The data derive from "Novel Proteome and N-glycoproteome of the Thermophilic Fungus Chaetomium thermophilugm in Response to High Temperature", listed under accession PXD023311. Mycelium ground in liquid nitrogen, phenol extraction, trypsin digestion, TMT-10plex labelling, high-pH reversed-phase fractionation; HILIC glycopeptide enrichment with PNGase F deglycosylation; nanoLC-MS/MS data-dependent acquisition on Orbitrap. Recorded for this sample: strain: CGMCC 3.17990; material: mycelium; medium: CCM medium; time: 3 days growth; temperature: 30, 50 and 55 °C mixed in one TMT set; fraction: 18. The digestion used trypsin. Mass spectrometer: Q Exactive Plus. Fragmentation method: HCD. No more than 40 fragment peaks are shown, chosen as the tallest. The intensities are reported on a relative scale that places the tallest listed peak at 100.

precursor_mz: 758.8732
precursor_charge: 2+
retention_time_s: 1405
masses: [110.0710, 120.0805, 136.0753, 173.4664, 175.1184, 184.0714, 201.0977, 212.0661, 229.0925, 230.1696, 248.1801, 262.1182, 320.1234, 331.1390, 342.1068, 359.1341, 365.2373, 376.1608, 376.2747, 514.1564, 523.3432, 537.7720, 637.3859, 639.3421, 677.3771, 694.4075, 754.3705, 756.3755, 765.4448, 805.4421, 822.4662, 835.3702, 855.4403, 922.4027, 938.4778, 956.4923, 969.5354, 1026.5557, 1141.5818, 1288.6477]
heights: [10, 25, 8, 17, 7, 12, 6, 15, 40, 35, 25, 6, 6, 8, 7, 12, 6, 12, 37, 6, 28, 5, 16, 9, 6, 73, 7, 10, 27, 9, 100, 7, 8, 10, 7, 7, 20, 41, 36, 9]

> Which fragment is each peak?
822.47 = y6; 694.41 = y4; 1026.56 = y8; 229.09 = b2; 376.27 = y1; 1141.58 = y9; 230.17 = tag ion; 523.34 = y2; 765.44 = y5; 120.08 = immonium F; 969.54 = y7; 637.39 = y3; 212.07 = b2-NH3; 359.13 = b3-NH3; 376.16 = b3; 805.44 = y6-NH3; 1288.65 = y10; 320.12 = internal-FDG; 201.10 = a2; 262.12 = internal-NF; 677.38 = y4-NH3

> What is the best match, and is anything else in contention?
1. NNFDGFGAGNFK[TMT6plex] | 99%

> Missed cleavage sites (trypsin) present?
It has none.